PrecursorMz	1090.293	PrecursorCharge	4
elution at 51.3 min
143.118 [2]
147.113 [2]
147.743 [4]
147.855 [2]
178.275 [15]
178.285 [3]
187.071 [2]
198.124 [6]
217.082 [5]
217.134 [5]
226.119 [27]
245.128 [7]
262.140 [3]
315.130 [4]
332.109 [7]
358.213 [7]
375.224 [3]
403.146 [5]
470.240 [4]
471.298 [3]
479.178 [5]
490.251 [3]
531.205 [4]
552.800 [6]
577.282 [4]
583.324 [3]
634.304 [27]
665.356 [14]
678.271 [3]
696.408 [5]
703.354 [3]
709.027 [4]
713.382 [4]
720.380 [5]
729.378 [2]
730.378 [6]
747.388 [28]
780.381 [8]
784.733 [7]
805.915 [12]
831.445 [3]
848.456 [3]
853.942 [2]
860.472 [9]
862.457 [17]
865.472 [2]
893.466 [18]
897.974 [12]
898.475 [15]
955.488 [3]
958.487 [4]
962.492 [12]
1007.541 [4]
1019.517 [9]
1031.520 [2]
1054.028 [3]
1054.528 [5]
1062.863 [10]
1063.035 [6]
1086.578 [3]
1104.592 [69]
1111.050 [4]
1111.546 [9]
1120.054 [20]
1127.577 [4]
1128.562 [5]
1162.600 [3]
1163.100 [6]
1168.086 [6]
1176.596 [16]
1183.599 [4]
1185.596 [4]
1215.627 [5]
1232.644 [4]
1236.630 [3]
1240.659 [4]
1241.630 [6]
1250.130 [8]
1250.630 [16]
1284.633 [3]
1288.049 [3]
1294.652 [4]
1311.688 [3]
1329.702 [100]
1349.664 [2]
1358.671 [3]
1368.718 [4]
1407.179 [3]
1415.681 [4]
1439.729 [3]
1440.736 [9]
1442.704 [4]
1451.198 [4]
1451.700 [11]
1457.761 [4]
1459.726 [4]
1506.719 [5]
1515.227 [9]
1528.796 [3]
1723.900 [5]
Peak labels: 143.118 (a2) | 147.113 (y1) | 187.071 (int DA) | 198.124 (int QP-CO) | 217.082 (int SE) | 217.134 (int PF-CO) | 226.119 (int QP) | 245.128 (int PF) | 262.140 (y2) | 315.130 (int AEN) | 332.109 (int SED) | 358.213 (int PFI) | 375.224 (y3) | 403.146 (int SEDA) | 470.240 (int PQPF) | 471.298 (int PFIL) | 479.178 (int FSED) | 490.251 (y4) | 552.800 (y10^2) | 577.282 (y5) | 583.324 (int PQPFI) | 634.304 (y6) | 665.356 (y12^2) | 696.408 (int PQPFIL) | 709.027 (b19^3) | 720.380 (y13-H2O^2) | 729.378 (y13^2) | 747.388 (y7) | 780.381 (b7) | 784.733 (b21^3) | 805.915 (b14^2) | 853.942 (b15-NH3^2) | 860.472 (y8) | 862.457 (b15^2) | 865.472 (a8) | 893.466 (b8) | 897.974 (b16^2) | 898.475 (b16^2 isotope) | 962.492 (b17^2) | 1007.541 (y9) | 1019.517 (b18^2) | 1054.028 (b19-H2O^2) | 1054.528 (b19-NH3^2) | 1063.035 (b19^2) | 1086.578 (y10-H2O) | 1104.592 (y10) | 1111.050 (b20-H2O^2) | 1111.546 (b20-NH3^2) | 1120.054 (b20^2) | 1127.577 (b10) | 1168.086 (b21-NH3^2) | 1176.596 (b21^2) | 1215.627 (y11-NH3) | 1232.644 (y11) | 1240.659 (b11) | 1250.130 (b22^2) | 1250.630 (b22^2 isotope) | 1284.633 (b23-H2O^2) | 1311.688 (y12-H2O) | 1329.702 (y12) | 1349.664 (b24-NH3^2) | 1358.671 (y36^3) | 1368.718 (b12) | 1407.179 (b25-NH3^2) | 1415.681 (b25^2) | 1440.736 (y13-NH3) | 1451.198 (b26^2) | 1451.700 (b26^2 isotope) | 1457.761 (y13) | 1506.719 (b27-NH3^2) | 1515.227 (b27^2) | 1528.796 (y14) | 1723.900 (b15)
Best match: GINMNLHIPHIQNQIAENSNLFSEDAQPQPFILGSDLDK, 99%
Formula: C191H297N53O62S | Calculated mass: 4357.1437 Da | Explained intensity: 85% | Bonds covered: 29 of 38 | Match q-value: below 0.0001

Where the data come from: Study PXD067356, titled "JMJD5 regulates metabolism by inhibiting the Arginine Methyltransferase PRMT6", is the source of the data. The study's record names Homo sapiens and Mus musculus. Digestion protease: trypsin. Fragmentation by HCD; spectra measured on Orbitrap Fusion Lumos.